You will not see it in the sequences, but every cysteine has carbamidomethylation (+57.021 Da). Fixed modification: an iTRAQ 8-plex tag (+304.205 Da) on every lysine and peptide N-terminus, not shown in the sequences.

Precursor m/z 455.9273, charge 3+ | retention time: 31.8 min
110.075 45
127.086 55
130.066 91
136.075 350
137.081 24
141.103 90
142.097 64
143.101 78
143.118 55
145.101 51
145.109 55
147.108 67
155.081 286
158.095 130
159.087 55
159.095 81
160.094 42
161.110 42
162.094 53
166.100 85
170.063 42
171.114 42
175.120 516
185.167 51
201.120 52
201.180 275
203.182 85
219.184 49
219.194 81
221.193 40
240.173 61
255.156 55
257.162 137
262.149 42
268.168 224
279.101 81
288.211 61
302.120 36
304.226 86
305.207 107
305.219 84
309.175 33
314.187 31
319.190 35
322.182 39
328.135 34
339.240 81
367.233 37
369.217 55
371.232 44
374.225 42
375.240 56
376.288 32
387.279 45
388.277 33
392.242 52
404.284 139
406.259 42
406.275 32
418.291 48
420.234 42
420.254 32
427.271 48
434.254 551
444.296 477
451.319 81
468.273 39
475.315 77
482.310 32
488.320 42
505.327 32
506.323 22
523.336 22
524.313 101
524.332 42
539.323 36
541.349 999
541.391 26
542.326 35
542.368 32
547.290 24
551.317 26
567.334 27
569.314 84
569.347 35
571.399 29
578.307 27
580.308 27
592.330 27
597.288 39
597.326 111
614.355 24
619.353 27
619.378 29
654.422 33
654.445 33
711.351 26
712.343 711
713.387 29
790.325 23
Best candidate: EYDIPGLVR
Confidence: 99%
Modifications: only the fixed ones
Calculated mass: 1364.7607 Da
Mass error: -0.4 ppm
Protein match: protein-tyrosine-phosphatase (PTPN5, A0ABI7YUI0)
Location: 409-417
Organism: Felis catus
Residues whose order the peaks leave open: L7-V8
Fragment matches:
m/z 127.086: internal-PG-CO
m/z 136.075: Imm-Y
m/z 143.118: internal-GL-CO
m/z 155.081: internal-PG
m/z 158.095: y1-NH3+
m/z 171.114: internal-GL
m/z 175.120: y1+
m/z 257.162: y2-NH3+
m/z 268.168: internal-IPG
m/z 279.101: internal-YD
m/z 367.233: internal-PGLV
m/z 387.279: y3+
m/z 406.259: a1+
m/z 427.271: y4-NH3+
m/z 434.254: b1+
m/z 444.296: y4+
m/z 524.313: y5-NH3+
m/z 541.349: y5+
m/z 569.314: a2+
m/z 597.326: b2+
m/z 654.422: y6+
m/z 712.343: b3+

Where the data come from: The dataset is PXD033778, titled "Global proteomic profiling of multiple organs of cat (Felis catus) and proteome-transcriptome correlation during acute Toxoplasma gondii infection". The sample material stems from Felis catus. Experimental condition: time: 7 days post-infection. Enzyme: trypsin. The mass spectrometer was TripleTOF 5600.